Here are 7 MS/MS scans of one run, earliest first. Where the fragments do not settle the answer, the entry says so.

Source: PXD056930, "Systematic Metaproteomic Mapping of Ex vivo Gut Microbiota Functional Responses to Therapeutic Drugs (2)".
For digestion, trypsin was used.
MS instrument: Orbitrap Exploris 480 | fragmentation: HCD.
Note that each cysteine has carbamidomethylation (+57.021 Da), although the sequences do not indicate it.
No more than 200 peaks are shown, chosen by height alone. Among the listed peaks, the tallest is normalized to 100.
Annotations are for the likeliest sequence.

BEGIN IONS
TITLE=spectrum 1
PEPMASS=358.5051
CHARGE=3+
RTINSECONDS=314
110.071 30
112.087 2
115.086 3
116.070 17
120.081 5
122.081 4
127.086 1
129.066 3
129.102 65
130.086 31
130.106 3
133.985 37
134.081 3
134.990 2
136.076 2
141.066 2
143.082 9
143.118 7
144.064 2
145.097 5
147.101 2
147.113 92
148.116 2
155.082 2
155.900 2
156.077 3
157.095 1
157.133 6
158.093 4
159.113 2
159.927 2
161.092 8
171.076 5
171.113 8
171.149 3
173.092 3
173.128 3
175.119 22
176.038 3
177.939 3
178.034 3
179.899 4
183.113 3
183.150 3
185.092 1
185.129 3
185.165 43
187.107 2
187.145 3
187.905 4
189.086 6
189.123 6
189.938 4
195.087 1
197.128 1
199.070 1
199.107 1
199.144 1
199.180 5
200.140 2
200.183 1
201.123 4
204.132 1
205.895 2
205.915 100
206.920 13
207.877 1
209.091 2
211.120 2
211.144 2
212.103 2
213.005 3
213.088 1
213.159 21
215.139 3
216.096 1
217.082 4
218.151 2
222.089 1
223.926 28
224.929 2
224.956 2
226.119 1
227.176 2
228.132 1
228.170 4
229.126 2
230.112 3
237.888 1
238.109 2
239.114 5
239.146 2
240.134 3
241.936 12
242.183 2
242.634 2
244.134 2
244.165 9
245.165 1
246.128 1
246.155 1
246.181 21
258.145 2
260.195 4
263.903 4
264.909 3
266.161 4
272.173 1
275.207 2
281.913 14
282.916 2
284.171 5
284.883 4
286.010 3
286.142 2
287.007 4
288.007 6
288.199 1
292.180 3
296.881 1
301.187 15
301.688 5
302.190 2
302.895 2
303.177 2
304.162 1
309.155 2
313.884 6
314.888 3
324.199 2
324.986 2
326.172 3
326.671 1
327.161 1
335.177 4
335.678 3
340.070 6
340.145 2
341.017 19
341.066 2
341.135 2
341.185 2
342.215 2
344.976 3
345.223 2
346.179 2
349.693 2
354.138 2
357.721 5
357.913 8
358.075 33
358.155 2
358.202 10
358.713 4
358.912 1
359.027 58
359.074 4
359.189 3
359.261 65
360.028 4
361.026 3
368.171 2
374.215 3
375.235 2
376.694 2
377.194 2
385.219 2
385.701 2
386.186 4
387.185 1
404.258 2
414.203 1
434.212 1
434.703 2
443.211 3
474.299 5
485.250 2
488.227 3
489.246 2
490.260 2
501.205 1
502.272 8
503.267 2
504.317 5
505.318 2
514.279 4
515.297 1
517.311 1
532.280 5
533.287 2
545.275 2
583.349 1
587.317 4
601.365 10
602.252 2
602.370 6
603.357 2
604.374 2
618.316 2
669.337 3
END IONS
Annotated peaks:
y1	147.113
y2	284.171
y3	385.219
y4	532.280
y5	669.337
y5^2	335.177
y6^2	385.701
y7^2	443.211
b2	189.086
y1-H2O	129.102
y1-NH3	130.086
y2-H2O	266.161
y4-H2O	514.279
y5-H2O^2	326.172
y6-H2O^2	376.694
y7-H2O^2	434.212
y7-NH3^2	434.703
b2-H2O	171.076
a2	161.092
DTH internal	354.138
DTHF internal	501.205
imm H	110.071
imm F	120.081
y1-H2O isotope	130.106
y1 isotope	148.116
y5-H2O^2 isotope	326.671
y5^2 isotope	335.678
y6-H2O^2 isotope	377.194
y4 isotope	533.287
Best hit: STDTHFTHK [near certain]
Calculated mass: 1072.4938 Da
Precursor error: -0.3 ppm
Precursor neutral mass: 1072.493 Da
Peptide ends: one end was not made by the enzyme

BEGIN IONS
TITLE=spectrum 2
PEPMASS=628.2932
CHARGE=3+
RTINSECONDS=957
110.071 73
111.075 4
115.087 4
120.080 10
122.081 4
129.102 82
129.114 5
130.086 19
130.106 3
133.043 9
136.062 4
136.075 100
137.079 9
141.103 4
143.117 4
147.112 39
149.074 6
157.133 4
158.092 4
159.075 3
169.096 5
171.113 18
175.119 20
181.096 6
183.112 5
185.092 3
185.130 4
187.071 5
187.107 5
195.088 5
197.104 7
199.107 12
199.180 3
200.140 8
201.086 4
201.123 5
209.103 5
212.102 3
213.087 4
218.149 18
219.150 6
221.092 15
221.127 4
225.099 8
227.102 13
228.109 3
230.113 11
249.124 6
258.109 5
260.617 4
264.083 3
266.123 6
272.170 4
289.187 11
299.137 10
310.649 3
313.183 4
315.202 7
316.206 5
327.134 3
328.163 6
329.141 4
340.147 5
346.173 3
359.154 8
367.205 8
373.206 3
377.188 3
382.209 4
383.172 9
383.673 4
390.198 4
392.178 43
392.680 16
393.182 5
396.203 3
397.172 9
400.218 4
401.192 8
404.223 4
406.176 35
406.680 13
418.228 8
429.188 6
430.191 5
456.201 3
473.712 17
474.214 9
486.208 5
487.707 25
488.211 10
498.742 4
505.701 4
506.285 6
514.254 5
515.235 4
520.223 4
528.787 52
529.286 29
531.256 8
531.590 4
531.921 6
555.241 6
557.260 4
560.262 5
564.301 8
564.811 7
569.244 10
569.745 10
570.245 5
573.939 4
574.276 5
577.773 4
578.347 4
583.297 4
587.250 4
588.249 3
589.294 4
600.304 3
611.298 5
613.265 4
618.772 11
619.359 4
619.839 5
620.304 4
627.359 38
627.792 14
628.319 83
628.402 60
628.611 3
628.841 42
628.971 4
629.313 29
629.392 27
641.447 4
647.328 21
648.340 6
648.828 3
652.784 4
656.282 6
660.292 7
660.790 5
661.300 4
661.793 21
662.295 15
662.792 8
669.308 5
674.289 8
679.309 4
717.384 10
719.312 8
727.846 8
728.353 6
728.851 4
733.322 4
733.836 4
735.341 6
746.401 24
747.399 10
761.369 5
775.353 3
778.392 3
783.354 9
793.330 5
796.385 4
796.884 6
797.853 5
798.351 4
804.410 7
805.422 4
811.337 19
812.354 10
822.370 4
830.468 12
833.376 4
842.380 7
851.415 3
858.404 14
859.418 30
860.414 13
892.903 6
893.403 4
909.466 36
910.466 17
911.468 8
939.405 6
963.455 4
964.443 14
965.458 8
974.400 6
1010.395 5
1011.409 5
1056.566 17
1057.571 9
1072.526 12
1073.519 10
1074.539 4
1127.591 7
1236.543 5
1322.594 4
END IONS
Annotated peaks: no assignments
Best hit: unidentified
Precursor neutral mass: 1881.858 Da

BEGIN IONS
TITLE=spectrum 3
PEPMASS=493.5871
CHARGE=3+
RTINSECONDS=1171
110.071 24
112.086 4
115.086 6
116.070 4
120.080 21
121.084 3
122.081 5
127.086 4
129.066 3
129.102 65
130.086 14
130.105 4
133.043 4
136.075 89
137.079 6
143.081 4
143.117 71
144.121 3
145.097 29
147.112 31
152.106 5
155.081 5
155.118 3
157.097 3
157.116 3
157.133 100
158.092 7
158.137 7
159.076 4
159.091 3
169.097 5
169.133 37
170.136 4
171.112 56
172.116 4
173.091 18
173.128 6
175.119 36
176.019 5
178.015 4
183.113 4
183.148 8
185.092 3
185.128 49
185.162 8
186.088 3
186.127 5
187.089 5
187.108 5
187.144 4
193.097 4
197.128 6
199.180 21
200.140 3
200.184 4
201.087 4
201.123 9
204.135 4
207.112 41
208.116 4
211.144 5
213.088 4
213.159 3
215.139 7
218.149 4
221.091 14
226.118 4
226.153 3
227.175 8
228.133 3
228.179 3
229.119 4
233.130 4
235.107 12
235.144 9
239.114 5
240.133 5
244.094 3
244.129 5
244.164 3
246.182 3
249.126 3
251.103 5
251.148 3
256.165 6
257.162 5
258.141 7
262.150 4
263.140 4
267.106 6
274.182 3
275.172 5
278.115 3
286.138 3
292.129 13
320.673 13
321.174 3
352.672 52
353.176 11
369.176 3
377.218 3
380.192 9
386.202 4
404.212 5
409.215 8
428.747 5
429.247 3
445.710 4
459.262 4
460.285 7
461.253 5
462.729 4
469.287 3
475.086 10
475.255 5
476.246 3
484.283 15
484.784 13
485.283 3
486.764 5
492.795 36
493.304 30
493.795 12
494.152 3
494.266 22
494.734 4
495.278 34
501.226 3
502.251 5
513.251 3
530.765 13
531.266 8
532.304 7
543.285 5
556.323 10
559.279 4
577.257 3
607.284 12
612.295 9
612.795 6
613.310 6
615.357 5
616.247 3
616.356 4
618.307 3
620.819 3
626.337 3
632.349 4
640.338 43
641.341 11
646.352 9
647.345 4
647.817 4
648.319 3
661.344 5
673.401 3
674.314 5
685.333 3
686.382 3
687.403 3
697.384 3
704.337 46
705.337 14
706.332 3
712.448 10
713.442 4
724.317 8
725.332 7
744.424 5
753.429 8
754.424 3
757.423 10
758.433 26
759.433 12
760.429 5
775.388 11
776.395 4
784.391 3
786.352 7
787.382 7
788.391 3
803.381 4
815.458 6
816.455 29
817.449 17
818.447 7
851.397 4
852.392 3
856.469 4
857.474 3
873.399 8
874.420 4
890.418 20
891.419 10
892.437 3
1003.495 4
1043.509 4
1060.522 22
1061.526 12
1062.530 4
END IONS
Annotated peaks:
y1	147.112
y2	275.172
y3	404.212
y4	532.304
y5	661.344
y6	775.388
y7	890.418
y7^2	445.710
y8	1003.495
y8^2	502.251
y9	1060.522
y9^2	530.765
y10^2	612.295
y11^2	647.817
b2	185.128
b3	256.165
b5	476.246
y1-H2O	129.102
y1-NH3	130.086
y2-H2O	257.162
y2-NH3	258.141
y3-H2O	386.202
y7-NH3	873.399
y9-NH3	1043.509
a2	157.133
GLD internal	286.138
AYG internal	292.129
NEKE internal	501.226
imm Y	136.075
y1-H2O isotope	130.105
imm Y isotope	137.079
a2 isotope	158.137
y9^2 isotope	531.266
y10^2 isotope	612.795
y11^2 isotope	648.319
y6 isotope	776.395
y7 isotope	891.419
y9 isotope	1061.526
y9 2nd isotope	1062.530
Best hit: ALAYGLDNEKEQK [near certain]
Calculated mass: 1477.7413 Da
Precursor error: -1.2 ppm
Precursor neutral mass: 1477.739 Da
Peptide ends: one end was not made by the enzyme

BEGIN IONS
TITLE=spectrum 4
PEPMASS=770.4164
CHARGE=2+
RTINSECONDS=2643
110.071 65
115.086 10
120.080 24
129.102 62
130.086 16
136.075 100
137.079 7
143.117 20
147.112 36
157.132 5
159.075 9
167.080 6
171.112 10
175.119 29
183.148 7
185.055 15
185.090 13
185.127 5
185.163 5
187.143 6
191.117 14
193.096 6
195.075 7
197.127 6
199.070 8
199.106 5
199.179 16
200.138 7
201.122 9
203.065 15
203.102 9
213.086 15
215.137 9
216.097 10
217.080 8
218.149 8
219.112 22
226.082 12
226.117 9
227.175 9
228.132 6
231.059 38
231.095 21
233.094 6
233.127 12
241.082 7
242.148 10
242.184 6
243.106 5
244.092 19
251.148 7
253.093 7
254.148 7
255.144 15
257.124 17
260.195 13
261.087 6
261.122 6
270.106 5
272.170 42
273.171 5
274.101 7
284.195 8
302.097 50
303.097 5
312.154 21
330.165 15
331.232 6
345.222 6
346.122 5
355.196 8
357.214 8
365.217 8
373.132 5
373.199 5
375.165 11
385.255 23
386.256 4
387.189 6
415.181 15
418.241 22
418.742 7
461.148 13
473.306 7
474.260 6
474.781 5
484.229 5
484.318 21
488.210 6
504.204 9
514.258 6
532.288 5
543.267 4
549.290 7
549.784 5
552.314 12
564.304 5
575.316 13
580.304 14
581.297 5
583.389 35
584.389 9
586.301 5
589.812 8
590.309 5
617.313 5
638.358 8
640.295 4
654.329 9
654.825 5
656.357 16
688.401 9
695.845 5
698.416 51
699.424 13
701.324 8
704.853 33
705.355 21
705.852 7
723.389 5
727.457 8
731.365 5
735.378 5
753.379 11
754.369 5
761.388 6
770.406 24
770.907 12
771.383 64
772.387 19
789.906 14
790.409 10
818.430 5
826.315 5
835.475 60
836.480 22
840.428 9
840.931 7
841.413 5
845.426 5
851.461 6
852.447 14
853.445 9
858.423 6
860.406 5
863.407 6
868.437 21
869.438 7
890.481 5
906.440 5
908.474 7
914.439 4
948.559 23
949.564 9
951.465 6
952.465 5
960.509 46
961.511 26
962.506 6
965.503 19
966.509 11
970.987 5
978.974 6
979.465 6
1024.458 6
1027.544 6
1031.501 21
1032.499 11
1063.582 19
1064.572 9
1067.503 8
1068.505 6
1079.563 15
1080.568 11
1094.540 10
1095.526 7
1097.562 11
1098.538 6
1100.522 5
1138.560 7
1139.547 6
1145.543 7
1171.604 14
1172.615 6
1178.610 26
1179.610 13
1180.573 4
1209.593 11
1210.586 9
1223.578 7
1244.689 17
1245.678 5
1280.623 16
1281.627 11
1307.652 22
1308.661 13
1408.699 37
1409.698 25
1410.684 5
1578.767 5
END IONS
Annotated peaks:
y1	147.112
y2	260.195
y3	331.232
y5	473.306
y9	960.509
y10	1097.562
y10^2	549.290
b2	217.080
b3	330.165
b5	580.304
b9	1067.503
b10	1138.560
b11	1209.593
b12	1280.623
y1-H2O	129.102
y1-NH3	130.086
y2-H2O	242.184
y10-H2O	1079.563
b2-H2O	199.070
b3-H2O	312.154
a5	552.314
precursor^2	770.406
imm H	110.071
imm F	120.080
precursor^2 isotope	770.907
y9 isotope	961.511
y9 2nd isotope	962.506
b9 isotope	1068.505
y10-H2O isotope	1080.568
b11 isotope	1210.586
b12 isotope	1281.627
Best hit: DTLLHPQFDAAALK [near certain]
Calculated mass: 1538.8093 Da
Precursor error: +5.8 ppm
Precursor neutral mass: 1538.818 Da
Peptide ends: one end was not made by the enzyme

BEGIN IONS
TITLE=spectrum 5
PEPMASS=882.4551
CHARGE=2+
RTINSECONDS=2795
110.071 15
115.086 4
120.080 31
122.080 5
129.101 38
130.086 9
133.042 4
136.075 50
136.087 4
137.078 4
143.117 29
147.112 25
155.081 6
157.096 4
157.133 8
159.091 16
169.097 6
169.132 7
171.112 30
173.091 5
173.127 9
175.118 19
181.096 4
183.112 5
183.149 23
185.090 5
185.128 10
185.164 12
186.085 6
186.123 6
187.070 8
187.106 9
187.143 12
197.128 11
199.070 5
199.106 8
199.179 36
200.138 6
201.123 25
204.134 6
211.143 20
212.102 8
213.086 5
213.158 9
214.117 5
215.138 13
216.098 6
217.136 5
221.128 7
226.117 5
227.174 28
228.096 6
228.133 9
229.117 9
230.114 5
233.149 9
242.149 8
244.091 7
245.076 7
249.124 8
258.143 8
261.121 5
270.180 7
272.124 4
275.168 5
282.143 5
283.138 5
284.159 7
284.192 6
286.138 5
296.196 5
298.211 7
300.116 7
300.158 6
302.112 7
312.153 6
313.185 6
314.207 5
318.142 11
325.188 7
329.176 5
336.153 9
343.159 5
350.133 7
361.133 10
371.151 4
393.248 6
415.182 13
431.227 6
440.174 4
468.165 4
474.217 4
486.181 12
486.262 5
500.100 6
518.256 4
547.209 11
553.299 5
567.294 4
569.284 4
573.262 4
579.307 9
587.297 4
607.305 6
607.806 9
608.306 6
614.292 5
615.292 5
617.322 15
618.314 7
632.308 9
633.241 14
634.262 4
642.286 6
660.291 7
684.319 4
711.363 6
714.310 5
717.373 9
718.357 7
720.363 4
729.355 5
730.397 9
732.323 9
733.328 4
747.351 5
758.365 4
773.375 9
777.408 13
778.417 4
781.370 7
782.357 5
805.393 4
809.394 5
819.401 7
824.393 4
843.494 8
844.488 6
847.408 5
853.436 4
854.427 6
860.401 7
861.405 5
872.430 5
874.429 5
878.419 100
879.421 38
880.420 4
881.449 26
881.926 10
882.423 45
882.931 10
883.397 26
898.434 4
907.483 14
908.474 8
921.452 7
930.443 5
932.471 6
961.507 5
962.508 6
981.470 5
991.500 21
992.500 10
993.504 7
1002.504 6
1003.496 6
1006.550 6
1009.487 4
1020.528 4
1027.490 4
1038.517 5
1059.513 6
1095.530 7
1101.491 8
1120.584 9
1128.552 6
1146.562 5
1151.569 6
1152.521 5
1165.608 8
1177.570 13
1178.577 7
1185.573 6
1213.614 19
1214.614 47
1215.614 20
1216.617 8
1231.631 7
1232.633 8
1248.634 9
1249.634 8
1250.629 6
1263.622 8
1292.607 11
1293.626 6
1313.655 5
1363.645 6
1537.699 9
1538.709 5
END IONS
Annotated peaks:
y1	147.112
y2	275.168
y5	617.322
y6	730.397
y7	843.494
y8	1006.550
y9	1120.584
y10	1248.634
b2	171.112
b3	300.158
b4	415.182
y1-H2O	129.101
y1-NH3	130.086
y2-NH3	258.143
y4-NH3	486.262
y10-NH3	1231.631
b3-H2O	282.143
b10-NH3	1128.552
a2	143.117
precursor-H2O^2	872.430
precursor^2	881.449
imm Y	136.075
imm Y isotope	137.078
y10-NH3 isotope	1232.633
y10 isotope	1249.634
y10 2nd isotope	1250.629
Best hit: GLEDVQNYLINEVQK picked at isotope +2 [very likely]
Calculated mass: 1760.8945 Da
Precursor neutral mass: 1762.896 Da (M+2 peak)

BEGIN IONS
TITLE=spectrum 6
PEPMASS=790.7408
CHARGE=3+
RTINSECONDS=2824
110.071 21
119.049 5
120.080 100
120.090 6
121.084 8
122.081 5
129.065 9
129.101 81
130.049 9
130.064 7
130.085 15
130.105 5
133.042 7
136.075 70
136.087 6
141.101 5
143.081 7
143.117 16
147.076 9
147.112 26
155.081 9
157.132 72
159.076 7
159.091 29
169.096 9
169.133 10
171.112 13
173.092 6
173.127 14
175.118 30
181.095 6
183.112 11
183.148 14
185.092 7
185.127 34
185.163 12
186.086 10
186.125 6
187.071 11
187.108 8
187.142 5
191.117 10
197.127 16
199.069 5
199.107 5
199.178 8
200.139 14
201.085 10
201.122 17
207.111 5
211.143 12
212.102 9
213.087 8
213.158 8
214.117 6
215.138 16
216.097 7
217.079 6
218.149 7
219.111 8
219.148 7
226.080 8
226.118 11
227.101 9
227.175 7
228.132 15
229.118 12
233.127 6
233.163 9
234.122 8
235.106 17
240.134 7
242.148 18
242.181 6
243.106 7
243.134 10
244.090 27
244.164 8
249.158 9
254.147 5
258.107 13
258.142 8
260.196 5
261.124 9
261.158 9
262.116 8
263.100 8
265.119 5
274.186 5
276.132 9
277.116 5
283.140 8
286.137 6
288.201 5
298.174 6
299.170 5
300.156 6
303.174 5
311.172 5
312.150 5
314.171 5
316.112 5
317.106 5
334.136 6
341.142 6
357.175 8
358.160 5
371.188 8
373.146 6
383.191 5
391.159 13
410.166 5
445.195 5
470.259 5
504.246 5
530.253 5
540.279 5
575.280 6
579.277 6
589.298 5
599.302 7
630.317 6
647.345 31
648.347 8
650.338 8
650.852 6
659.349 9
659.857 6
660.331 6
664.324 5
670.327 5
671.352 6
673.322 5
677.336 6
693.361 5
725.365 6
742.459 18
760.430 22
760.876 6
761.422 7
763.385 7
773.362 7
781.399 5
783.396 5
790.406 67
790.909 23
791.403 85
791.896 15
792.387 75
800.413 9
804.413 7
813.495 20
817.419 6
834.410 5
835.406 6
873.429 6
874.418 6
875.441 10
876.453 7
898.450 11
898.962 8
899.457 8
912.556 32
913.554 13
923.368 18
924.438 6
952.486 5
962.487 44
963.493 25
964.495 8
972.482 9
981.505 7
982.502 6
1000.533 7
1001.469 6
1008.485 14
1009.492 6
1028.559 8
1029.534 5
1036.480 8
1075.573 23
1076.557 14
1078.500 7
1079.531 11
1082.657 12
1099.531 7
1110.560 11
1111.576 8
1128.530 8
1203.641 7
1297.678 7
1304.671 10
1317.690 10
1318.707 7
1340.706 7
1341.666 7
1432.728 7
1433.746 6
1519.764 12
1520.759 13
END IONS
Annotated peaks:
y1	175.118
y2	274.186
y5	647.345
y6	760.430
y8	962.487
y9	1075.573
y11	1317.690
y11^2	659.349
y12	1432.728
y13	1519.764
y15^2	898.450
b2	185.127
b3	314.171
b5	575.280
y5-NH3	630.317
y11-NH3^2	650.852
a2	157.132
SN[Deamidated]N internal	317.106
IEN internal	357.175
ENF-H2O internal	373.146
ENF internal	391.159
imm F	120.080
imm Y	136.075
imm F isotope	121.084
y5 isotope	648.347
y11^2 isotope	659.857
y8 isotope	963.493
y8 2nd isotope	964.495
y13 isotope	1520.759
Best hit: AIENFYISN[Deamidated]NKISDIPEFVR [very likely] or AIENFYISNN[Deamidated]KISDIPEFVR [long shot]
The doubt is over which residue is modified.
Calculated mass: 2369.1903 Da
Precursor error: +4.3 ppm
Precursor neutral mass: 2369.201 Da

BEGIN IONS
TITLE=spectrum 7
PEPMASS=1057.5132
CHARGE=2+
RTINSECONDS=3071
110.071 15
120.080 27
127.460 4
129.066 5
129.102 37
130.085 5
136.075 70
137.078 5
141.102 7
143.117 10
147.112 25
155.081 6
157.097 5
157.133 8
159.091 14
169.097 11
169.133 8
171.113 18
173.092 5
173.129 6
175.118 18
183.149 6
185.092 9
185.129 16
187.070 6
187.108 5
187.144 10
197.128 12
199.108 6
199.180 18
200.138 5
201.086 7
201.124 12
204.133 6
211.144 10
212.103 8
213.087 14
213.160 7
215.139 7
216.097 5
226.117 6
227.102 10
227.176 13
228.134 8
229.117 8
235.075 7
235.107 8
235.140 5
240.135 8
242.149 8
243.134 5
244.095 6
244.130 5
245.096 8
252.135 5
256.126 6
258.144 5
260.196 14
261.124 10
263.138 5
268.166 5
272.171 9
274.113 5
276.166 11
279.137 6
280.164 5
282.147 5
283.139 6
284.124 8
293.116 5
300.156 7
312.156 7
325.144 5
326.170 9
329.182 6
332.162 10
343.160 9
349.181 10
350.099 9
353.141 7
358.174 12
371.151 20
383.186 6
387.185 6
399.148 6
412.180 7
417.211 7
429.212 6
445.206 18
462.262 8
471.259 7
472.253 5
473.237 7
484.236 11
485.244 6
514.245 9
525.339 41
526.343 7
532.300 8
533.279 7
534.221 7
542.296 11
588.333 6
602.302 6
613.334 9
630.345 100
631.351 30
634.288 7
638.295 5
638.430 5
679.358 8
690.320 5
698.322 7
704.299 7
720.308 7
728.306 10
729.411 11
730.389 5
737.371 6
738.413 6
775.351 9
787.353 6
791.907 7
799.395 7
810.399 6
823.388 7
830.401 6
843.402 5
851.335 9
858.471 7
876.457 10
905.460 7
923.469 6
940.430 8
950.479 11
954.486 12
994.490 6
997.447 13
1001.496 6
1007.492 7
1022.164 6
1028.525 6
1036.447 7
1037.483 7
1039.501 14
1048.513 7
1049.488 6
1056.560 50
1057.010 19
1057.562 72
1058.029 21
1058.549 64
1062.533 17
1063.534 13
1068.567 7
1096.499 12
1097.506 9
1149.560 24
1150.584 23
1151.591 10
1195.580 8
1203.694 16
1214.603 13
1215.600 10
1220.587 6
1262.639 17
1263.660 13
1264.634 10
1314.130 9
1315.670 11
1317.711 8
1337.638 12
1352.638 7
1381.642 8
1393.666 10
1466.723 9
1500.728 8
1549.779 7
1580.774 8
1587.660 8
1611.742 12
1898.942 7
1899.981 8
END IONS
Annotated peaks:
y1	147.112
y2	260.196
y6	630.345
y7	729.411
y10	1062.533
y11	1149.560
y12	1262.639
b2	185.129
b3	332.162
b5	534.221
b6	720.308
b7	851.335
y1-H2O	129.102
y1-NH3	130.085
y8-H2O	858.471
b3-CH4SO	268.166
a2	157.133
LSG-H2O internal	240.135
PSA internal	256.126
LSG internal	258.144
ADL internal	300.156
M[Oxidation]SD internal	350.099
PSAD internal	371.151
LSGE internal	387.185
EFVP internal	473.237
PSADL internal	484.236
imm F	120.080
imm W	159.091
PSADL internal isotope	485.244
y6 isotope	631.351
y10 isotope	1063.534
Best hit: ALM[Oxidation]SDWMLSGEFVPSADLK picked at isotope +1 [very likely]
Calculated mass: 2111.9908 Da
Precursor neutral mass: 2113.012 Da (M+1 peak)